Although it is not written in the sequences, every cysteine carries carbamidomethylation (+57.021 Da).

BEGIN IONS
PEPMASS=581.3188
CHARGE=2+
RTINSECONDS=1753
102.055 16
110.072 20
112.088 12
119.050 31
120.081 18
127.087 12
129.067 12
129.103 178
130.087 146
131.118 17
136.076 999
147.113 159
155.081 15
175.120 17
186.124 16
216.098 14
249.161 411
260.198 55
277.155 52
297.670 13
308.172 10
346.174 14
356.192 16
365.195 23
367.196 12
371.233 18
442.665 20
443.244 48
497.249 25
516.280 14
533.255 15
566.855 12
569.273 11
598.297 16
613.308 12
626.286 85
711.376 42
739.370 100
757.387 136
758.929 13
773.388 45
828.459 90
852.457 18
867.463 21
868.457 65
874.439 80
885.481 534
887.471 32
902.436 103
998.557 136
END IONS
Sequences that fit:
1. YLGPARDELK [0.99]
Mods: none
Formula: C52H84N14O16
Backbone bonds with an ion: 6 of 9
Protein match: Class II fructose-1,6-bisphosphate aldolase (fba, A0A0B7GVL6)
Residues whose order the peaks leave open: P4-D7
Fragment ions: 102.055 immonium E; 112.088 immonium R-NH3; 127.087 internal-GP-CO; 129.103 y1-H2O; 130.087 y1-NH3; 136.076 immonium Y; 147.113 y1; 155.081 internal-GP; 249.161 a2; 260.198 y2; 277.155 b2; 371.233 y3-H2O; 443.244 y8^2; 773.388 b7; 828.459 y7; 867.463 y8-H2O; 868.457 y8-NH3; 874.439 a8; 885.481 y8; 902.436 b8; 998.557 y9

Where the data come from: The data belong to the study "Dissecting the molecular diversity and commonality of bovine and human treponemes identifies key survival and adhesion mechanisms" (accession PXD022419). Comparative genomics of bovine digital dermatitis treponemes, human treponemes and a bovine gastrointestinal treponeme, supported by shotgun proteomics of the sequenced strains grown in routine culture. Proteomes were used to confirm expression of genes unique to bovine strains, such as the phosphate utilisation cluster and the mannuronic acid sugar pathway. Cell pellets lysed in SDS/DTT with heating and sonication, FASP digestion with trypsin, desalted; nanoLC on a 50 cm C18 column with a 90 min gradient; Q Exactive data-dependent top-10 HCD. Sample details: material: cell pellet. The digesting enzyme was trypsin. The mass spectrometer used for acquisition was Q Exactive.